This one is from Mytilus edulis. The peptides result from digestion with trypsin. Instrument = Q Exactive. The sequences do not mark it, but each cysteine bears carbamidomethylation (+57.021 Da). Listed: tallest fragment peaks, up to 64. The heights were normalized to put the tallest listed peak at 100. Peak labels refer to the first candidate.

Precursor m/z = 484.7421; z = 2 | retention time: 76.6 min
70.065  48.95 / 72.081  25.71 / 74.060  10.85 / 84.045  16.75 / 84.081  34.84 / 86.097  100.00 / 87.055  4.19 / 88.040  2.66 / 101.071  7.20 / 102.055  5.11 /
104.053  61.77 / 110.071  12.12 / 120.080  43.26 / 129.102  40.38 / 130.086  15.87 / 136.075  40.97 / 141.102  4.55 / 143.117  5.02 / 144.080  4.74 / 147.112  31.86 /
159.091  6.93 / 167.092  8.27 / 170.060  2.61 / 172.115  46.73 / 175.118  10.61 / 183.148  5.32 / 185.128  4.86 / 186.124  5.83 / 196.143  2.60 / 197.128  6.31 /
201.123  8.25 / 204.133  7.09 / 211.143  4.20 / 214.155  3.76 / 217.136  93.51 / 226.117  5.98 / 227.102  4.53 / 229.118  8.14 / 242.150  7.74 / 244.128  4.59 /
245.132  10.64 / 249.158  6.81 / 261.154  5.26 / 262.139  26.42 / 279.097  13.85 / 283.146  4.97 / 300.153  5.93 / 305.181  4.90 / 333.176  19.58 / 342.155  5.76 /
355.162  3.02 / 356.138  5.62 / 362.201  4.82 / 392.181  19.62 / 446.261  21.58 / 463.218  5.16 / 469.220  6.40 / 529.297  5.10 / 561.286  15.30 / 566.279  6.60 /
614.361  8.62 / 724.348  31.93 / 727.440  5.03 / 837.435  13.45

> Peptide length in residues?
It contains 8 residues.

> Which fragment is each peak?
mz,ion
147.112,y1+ +K
262.139,y2+ +D
333.176,y3+ +A
446.261,y4+ +L
561.286,y5+ +D
724.348,y6+ +Y
837.435,y7+ +L
245.132,b2+ +ML
129.102,y1-H2O+
130.086,y1-NH3+
244.128,y2-H2O+
217.136,a2+
185.128,internal LA
201.123,internal DL-CO
229.118,internal DL
279.097,internal YD
300.153,internal DLA
392.181,internal LYD
463.218,internal YDLA
84.081,imm(K-NH3)
86.097,imm(L/I)
88.040,imm(D)
104.053,imm(M)
136.075,imm(Y)

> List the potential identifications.
MLYDLADK
Estimated confidence: confident, 99%

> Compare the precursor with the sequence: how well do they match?
The computed m/z is 484.7415; the error is therefore +1.2 ppm.